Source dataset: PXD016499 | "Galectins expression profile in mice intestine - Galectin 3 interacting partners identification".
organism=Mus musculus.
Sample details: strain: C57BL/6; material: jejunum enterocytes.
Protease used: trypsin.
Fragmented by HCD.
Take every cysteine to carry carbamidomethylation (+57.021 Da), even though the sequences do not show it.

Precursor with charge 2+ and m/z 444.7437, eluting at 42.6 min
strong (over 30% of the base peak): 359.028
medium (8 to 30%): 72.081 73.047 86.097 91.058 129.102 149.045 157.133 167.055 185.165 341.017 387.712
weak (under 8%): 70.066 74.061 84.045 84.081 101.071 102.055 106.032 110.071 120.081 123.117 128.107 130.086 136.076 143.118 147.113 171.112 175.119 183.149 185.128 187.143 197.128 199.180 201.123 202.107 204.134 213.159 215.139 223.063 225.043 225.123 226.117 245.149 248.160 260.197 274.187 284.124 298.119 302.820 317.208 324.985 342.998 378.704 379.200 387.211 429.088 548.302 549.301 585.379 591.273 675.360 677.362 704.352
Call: ALISDDVR
Match probability: 0.95
Other candidates: nothing close
PTMs: none
Elemental formula: C37H65N11O14
Explained intensity: 18%
Protein: cGMP-dependent protein kinase 2 (Prkg2, Q61410)
Residues: 359-366
Annotated peaks: imm(V) = 72.081, imm(L/I) = 86.097, a2 = 157.133, y1 = 175.119, b2 = 185.128, y2 = 274.187, y5 = 591.273, y6 = 704.352